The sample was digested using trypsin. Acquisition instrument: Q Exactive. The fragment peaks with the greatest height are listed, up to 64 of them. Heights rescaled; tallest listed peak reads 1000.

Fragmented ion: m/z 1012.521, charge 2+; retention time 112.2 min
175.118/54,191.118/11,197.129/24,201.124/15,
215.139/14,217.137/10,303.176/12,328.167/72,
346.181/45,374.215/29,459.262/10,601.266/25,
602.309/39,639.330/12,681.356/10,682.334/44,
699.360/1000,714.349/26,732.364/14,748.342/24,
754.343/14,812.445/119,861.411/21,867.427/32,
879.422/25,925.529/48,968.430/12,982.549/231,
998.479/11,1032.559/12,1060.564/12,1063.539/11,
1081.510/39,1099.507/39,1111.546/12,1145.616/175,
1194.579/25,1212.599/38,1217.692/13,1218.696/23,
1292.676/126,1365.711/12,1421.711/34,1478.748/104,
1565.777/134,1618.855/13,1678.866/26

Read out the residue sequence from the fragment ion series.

The precursor sits at m/z 1012.521 with charge 2+, so the neutral mass is 2023.027 Da.

The y ions, taken from the C-terminus, build up from water plus a proton (19.018):
y1 175.118: +156.100 = R
y2 303.176: +128.058 = Q
y3 374.215: +71.039 = A
y5 602.309: +228.094 = perhaps D + L/I, or E + V, or M + P, or N + N (order unknown)
y6 699.360: +97.051 = P
y7 812.445: +113.085 = L/I
y8 925.529: +113.084 = L/I
y9 982.549: +57.020 = G
y10 1145.616: +163.067 = Y
y11 1292.676: +147.060 = F
y12 1421.711: +129.035 = E
y13 1478.748: +57.037 = G
y14 1565.777: +87.029 = S
y15 1678.866: +113.089 = L/I
The whole peptide (MH+) lies 345.17 above the last y ion, matching a gap, left open

Reading from the N-terminal end, the b series starts at a proton (1.007):
b2 215.139: +214.132 = perhaps L/I + T (order unknown)
b3 346.181: +131.042 = M
b4 459.262: +113.081 = L/I
b(n) 732.364: +273.102 = perhaps C(+57.02) + L/I, or S + W (order unknown)
b(n) 879.422: +147.058 = F
b(n) 1099.507: +220.085 = perhaps G + Y (order unknown)
b(n) 1212.599: +113.092 = L/I

Combined: [214.132]MLSGEFYGLLP[228.094]AQR. These steps give only the mass of each gap. L is written for L/I.

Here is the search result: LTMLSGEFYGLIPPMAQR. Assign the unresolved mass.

214.132 = LT (calculated 214.132)
228.094 = PM (calculated 228.093)
Total: 2023.027 Da calculated, 2023.027 Da from the precursor.

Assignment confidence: confident
Peak assignments:
175.118	y(1) +R
303.176	y(2) +Q
374.215	y(3) +A
602.309	y(5) +PM
699.360	y(6) +P
812.445	y(7) +I
925.529	y(8) +L
982.549	y(9) +G
1145.616	y(10) +Y
1292.676	y(11) +F
1421.711	y(12) +E
1478.748	y(13) +G
1565.777	y(14) +S
1678.866	y(15) +L
215.139	b(2) +LT
346.181	b(3) +M
459.262	b(4) +L
732.364	b(7) +SGE
879.422	b(8) +F
1099.507	b(10) +YG
1212.599	b(11) +L
682.334	y(6)-NH3
197.129	b(2)-H2O
328.167	b(3)-H2O
714.349	b(7)-H2O
861.411	b(8)-H2O
1081.510	b(10)-H2O
1194.579	b(11)-H2O
201.124	int(LS)